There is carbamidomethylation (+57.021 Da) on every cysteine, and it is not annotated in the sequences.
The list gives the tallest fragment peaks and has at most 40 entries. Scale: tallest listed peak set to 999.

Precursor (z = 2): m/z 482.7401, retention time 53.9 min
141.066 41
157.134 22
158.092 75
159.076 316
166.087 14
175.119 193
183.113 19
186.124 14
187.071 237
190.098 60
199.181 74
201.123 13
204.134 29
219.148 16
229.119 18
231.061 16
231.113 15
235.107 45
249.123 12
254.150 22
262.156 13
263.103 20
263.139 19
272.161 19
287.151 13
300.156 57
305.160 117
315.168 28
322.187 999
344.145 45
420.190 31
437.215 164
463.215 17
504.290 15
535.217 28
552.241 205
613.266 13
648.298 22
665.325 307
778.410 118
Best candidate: DALLDDFR (99%)
PTMs: none; Elemental formula: C42H65N11O15; Precursor mass error: -0.5 ppm
Ion assignments:
158.092,y1-NH3
159.076,a2
175.119,y1
187.071,b2
201.123,int. LD-CO
229.119,int. LD
231.061,int. DD
235.107,int. DF-CO
263.103,int. DF
272.161,a3
300.156,b3
305.160,y2-NH3
322.187,y2
344.145,int. LDD
420.190,y3-NH3
437.215,y3
535.217,y4-NH3
552.241,y4
648.298,y5-NH3
665.325,y5
778.410,y6

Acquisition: Origin (species): Madurella mycetomatis. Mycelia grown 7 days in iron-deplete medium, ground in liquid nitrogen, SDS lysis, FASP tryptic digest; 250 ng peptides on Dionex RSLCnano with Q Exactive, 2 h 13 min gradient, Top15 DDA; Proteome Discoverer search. Proteins were subjected to digestion with trypsin. Peptides were fragmented with HCD and the spectra were recorded on Q Exactive.